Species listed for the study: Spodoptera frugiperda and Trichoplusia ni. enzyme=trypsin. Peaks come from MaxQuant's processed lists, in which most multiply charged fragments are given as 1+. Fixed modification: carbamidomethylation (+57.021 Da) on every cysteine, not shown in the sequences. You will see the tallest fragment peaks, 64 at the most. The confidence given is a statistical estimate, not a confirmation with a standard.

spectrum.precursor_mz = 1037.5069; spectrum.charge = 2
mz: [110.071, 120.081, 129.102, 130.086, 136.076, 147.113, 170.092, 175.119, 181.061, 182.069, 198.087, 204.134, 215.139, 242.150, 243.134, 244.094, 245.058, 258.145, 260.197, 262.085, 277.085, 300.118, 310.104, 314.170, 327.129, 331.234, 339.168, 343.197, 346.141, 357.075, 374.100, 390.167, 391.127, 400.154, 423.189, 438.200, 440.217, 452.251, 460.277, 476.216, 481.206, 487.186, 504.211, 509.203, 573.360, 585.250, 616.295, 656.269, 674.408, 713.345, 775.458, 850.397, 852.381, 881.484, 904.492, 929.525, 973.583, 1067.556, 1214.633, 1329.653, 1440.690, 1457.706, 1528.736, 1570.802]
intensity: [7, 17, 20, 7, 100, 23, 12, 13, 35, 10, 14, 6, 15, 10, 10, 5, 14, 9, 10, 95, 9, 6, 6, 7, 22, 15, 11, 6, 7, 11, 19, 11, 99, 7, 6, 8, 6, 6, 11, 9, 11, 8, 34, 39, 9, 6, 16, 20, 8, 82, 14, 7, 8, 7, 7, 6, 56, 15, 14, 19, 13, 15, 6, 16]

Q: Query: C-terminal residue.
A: Lysine, i.e. K.

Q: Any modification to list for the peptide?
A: Yes, oxidation on M2.

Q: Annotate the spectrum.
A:
  147.113 y1
  260.197 y2
  331.234 y3
  460.277 y4
  573.360 y5
  674.408 y6
  775.458 y7
  904.492 y8
  1067.556 y9
  1214.633 y10
  1329.653 y11
  1457.706 y12
  1570.802 y13
  262.085 b2
  391.127 b3
  504.211 b4
  129.102 y1-H2O
  130.086 y1-NH3
  1440.690 y12-NH3
  198.087 b2-CH4SO
  245.058 b2-NH3
  327.129 b3-CH4SO
  374.100 b3-NH3
  440.217 b4-CH4SO
  487.186 b4-NH3
  476.216 a4
  215.139 int TL
  242.150 int LQ
  243.134 int EL
  244.094 int QD
  277.085 int M(ox)E
  314.170 int LEA
  390.167 int M(ox)EL
  120.081 imm(F)
  136.076 imm(Y)

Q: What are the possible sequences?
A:
* NM(ox)ELLQDFYETTLEALK	0.99

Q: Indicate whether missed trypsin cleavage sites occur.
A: Count: 0.

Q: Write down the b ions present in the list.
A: b2, b3 and b4.

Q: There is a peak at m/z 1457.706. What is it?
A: Identity of m/z 1457.706: y12 - the last 12 residues (QDFYETTLEALK), charge 1+.